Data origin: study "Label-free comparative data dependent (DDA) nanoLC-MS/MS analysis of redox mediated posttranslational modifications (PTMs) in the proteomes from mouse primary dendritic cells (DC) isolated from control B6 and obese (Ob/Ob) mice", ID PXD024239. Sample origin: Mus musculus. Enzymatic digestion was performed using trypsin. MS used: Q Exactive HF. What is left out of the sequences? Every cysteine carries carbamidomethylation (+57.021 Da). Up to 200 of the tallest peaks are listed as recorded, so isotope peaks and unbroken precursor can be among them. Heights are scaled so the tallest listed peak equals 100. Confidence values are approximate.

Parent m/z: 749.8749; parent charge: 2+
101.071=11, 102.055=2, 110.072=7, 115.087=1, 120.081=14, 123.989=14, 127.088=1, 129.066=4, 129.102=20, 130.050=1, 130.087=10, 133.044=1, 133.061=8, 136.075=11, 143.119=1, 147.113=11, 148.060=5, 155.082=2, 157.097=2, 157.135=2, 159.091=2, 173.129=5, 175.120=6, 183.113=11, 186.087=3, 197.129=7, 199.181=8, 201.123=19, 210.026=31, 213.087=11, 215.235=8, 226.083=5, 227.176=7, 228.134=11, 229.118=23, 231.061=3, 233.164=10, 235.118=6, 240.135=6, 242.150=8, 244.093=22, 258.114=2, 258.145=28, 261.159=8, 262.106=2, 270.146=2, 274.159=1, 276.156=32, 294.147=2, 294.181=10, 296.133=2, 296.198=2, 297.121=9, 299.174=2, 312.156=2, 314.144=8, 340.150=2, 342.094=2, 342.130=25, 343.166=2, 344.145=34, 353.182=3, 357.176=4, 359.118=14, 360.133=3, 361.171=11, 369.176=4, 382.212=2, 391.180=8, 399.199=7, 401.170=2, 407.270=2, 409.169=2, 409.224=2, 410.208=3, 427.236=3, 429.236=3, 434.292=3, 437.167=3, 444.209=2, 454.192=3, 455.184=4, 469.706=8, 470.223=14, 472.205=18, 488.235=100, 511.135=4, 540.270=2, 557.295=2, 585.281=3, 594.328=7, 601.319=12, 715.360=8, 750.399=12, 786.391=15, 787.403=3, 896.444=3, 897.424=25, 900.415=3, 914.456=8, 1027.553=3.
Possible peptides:
1. LDDQIQANLPDEK: high
Molecular formula: C63H103N17O25 | Calculated monoisotopic mass: 1497.7311 Da | Error: +2.8 ppm | Share of listed intensity explained: 61% | Precursor neutral mass: 1497.735 Da | Termini: one end was not made by the enzyme
Labelled peaks: 101.071: Q immonium | 102.055: E immonium | 129.102: y_1-H2O | 130.087: y_1-NH3 | 147.113: y_1 | 186.087: int. AN | 201.123: a_2 | 213.087: int. PD | 228.134: int. NL | 229.118: b_2 | 231.061: int. DD | 242.150: int. QI | 244.093: int. DQ | 258.145: y_2-H2O | 276.156: y_2 | 314.144: int. QAN | 342.130: int. PDE | 344.145: b_3 | 357.176: int. DQI | 359.118: int. DDQ | 391.180: y_3 | 444.209: a_4 | 454.192: b_4-H2O | 455.184: b_4-NH3 | 470.223: y_4-H2O | 472.205: b_4 | 488.235: y_4 | 557.295: a_5 | 585.281: b_5 | 601.319: y_5 | 715.360: y_6 | 786.391: y_7 | 896.444: y_8-H2O | 897.424: y_8-NH3 | 914.456: y_8 | 1027.553: y_9